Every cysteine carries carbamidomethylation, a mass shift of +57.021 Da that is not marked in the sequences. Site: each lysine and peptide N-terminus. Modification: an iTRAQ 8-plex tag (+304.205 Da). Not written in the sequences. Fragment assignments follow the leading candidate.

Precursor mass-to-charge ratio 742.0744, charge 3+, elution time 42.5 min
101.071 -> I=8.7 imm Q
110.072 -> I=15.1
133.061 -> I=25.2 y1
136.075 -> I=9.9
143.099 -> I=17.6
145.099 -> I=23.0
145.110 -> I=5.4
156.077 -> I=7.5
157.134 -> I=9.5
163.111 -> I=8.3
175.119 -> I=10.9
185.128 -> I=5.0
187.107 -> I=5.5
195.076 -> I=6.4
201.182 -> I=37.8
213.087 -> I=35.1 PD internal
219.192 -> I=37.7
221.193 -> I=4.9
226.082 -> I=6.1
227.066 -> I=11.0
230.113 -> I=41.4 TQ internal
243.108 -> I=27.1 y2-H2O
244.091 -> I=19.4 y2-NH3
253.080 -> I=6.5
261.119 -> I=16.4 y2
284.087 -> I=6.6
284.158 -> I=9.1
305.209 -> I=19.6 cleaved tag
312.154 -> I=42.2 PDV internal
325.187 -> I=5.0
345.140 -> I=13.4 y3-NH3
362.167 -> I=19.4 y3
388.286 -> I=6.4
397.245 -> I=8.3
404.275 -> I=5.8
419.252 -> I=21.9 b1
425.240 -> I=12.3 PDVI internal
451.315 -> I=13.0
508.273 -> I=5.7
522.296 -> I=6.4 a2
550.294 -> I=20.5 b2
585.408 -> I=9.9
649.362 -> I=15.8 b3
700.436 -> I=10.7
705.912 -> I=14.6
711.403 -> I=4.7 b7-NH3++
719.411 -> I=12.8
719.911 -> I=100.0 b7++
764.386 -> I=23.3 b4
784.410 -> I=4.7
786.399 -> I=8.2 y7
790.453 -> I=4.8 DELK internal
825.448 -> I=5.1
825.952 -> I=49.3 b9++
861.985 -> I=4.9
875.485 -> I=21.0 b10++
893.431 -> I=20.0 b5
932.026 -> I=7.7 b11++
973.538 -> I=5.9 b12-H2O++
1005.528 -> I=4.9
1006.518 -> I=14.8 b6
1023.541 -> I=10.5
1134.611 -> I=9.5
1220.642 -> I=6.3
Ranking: {"NMVDELKPDVITQN": "almost certain, 99%"}
PTMs: only the fixed ones | Molecular formula: C82[13C]14H162N24[15N]2O31S | Calculated mass: 2223.2030 Da | Explained intensity: 61% | Residues the ladder does not order: P8-D9

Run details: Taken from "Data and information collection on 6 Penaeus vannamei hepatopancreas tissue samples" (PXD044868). The biological source of the sample is Penaeus vannamei. Conditions of this sample: material: hepatopancreas; treatment: white spot syndrome virus infection; time: 12 h post infection. Digestion protease: trypsin. The instrument used was Q Exactive HF.